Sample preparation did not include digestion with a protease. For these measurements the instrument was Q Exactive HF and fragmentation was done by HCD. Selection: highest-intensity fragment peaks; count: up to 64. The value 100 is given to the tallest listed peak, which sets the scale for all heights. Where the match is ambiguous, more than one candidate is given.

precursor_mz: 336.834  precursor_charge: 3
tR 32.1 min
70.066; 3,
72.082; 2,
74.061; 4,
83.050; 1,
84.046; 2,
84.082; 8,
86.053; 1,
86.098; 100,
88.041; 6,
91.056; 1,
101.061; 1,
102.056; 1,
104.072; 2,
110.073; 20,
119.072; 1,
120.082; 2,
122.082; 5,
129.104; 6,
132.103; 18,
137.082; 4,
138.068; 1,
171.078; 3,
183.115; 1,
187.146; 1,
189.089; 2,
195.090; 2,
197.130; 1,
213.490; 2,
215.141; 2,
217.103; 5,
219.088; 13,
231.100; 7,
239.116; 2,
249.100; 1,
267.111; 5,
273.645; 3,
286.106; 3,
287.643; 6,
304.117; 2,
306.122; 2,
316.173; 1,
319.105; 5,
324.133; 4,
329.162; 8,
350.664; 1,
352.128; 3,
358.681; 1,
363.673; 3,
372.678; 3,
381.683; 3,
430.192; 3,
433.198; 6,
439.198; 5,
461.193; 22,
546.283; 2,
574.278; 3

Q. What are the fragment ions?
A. y1 (132.10) | b2 (267.11) | b3 (324.13) | b4 (461.19) | b4++ (231.10) | b5 (574.28) | b5++ (287.64) | b7++ (381.68) | b8++ (439.20) | b2-H2O (249.10) | b3-H2O (306.12) | b6-H2O++ (329.16) | b7-H2O++ (372.68) | b8-H2O++ (430.19) | a2 (239.12) | a4 (433.20) | a5 (546.28) | TS-H2O internal (171.08) | IT-CO internal (187.15) | TS internal (189.09) | GH internal (195.09) | IT-H2O internal (197.13) | IT internal (215.14) | TSD-H2O internal (286.11) | TSD internal (304.12) | Imm-T (74.06) | Imm-E-H2O (84.05) | Imm-L/I (86.10) | Imm-D (88.04) | Imm-E (102.06) | Imm-H (110.07)

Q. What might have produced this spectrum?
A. HEGHITSDL
Estimated confidence: 0.99

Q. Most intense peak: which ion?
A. m/z 86.098 is assigned as Imm-L/I, that is, the immonium ion of leucine or isoleucine.